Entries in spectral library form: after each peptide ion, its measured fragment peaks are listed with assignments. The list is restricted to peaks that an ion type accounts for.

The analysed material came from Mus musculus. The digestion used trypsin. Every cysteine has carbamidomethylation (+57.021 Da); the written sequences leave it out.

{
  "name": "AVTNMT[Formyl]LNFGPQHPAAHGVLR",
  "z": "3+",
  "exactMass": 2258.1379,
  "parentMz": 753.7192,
  "peaks": {"101.071": [7, "imm. Q"], "104.053": [5, "imm. M"], "110.072": [24, "imm. H"], "120.081": [9, "imm. F"], "143.118": [76, "a2"], "171.113": [45, "b2"], "173.128": [7, "internal VT-CO"], "175.119": [26, "y1"], "198.087": [5, "internal TN-H2O"], "201.123": [11, "internal VT"], "215.139": [10, "internal T[Formyl]L-CO"], "216.098": [34, "internal TN"], "225.123": [6, "internal T[Formyl]L-H2O"], "226.119": [5, "internal PQ"], "228.134": [6, "internal LN"], "243.135": [6, "internal T[Formyl]L"], "246.091": [6, "internal NM"], "254.149": [5, "b3-H2O"], "272.160": [8, "b3"], "288.202": [6, "y2"], "315.165": [5, "internal VTN"], "368.193": [5, "b4-H2O"], "386.205": [5, "b4"], "410.742": [8, "y8++"], "420.200": [6, "internal GPQH"], "444.294": [13, "y4"], "479.273": [7, "y9++"], "581.352": [13, "y5"], "591.828": [21, "y11++"], "620.340": [49, "y12++"], "652.392": [8, "y6"], "693.871": [31, "y13++"], "723.425": [6, "y7"], "742.382": [12, "y14-NH3++"], "750.895": [30, "y14++"], "807.436": [20, "y15++"], "820.479": [100, "y8"], "862.951": [47, "y16-H2O++"], "871.964": [6, "y16++"], "937.484": [21, "y17++"], "957.540": [22, "y9"], "985.995": [6, "y18-NH3++"], "986.474": [8, "b19++"], "994.495": [20, "y18++"], "1036.516": [9, "y19-NH3++"], "1045.022": [20, "y19++"], "1182.658": [13, "y11"], "1239.669": [19, "y12"], "1386.737": [6, "y13"]}
}
Certainty: good, 90%

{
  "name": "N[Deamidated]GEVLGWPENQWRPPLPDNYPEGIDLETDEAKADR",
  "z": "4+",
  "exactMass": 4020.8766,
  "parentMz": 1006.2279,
  "peaks": {"102.055": [6, "imm. E"], "136.076": [20, "imm. Y"], "145.060": [6, "a2"], "159.092": [26, "imm. W"], "173.056": [12, "b2"], "175.119": [30, "y1"], "199.107": [8, "internal PE-CO"], "201.123": [7, "internal EV-CO"], "216.115": [7, "internal GW-CO"], "227.102": [17, "internal PE"], "229.118": [7, "internal EV"], "244.109": [9, "internal GW"], "274.103": [6, "a3"], "284.087": [6, "b3-H2O"], "284.124": [7, "internal PEG"], "286.141": [8, "internal GEV"], "327.129": [8, "internal PDN"], "341.146": [8, "internal PEN"], "361.184": [10, "y3"], "373.172": [21, "a4"], "383.157": [8, "b4-H2O"], "401.166": [49, "b4"], "486.255": [20, "a5"], "489.279": [6, "y4"], "490.193": [7, "internal PDNY"], "512.235": [10, "internal PEGID"], "514.249": [24, "b5"], "543.290": [9, "y5-NH3"], "553.260": [8, "b6-H2O"], "560.317": [10, "y5"], "571.271": [18, "b6"], "574.288": [7, "y10++"], "689.360": [18, "y6"], "716.846": [7, "y13++"], "729.356": [14, "a7"], "739.339": [8, "b7-H2O"], "757.351": [19, "b7"], "804.384": [30, "y7"], "811.383": [26, "internal PENQWR"], "820.894": [5, "y15-H2O++"], "829.896": [46, "y15++"], "905.435": [22, "y8"], "911.433": [8, "y16++"], "968.436": [6, "y17++"], "1034.475": [20, "y9"], "1074.489": [17, "y19++"], "1089.188": [36, "y28+++"], "1089.518": [100, "y28+++ iso1"], "1147.559": [18, "y10"], "1170.551": [9, "y21-H2O++"], "1228.096": [15, "y22++"], "1262.584": [28, "y11"], "1306.139": [6, "y23++"], "1306.640": [14, "y23++ iso1"], "1399.184": [6, "y24++"], "1399.688": [11, "y24++ iso1"], "1432.689": [13, "y13"], "1561.730": [6, "y14"], "1658.789": [29, "y15"]}
}
Certainty: firm, 98%